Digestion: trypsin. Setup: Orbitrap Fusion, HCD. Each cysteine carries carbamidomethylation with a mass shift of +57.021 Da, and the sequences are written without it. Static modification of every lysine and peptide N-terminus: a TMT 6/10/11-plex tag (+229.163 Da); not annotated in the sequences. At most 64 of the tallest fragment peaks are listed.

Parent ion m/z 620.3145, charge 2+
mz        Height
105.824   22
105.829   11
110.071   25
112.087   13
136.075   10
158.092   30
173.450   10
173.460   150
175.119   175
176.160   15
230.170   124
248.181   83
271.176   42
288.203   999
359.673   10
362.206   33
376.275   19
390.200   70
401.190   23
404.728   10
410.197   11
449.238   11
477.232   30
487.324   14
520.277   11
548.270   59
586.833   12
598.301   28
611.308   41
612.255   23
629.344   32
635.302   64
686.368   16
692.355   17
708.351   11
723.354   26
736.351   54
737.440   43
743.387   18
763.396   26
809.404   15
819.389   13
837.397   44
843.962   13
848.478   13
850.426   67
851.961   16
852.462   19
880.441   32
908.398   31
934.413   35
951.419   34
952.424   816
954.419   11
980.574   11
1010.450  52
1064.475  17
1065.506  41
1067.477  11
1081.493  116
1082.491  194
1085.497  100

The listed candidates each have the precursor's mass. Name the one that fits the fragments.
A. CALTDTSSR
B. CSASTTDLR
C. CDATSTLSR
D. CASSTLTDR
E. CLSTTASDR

CSASTTDLR (B).

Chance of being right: 0.99
Marked peaks:
112.087,imm. R-NH3
158.092,y1-NH3
175.119,y1
230.170,intact tag
271.176,y2-NH3
288.203,y2
362.206,a1
390.200,b1
449.238,a2
477.232,b2
520.277,a3
548.270,b3
611.308,prec-H2O^2
635.302,b4
692.355,y6
708.351,a5
736.351,b5
763.396,y7
809.404,a6
819.389,b6-H2O
837.397,b6
850.426,y8
934.413,b7-H2O
952.424,b7
1065.506,b8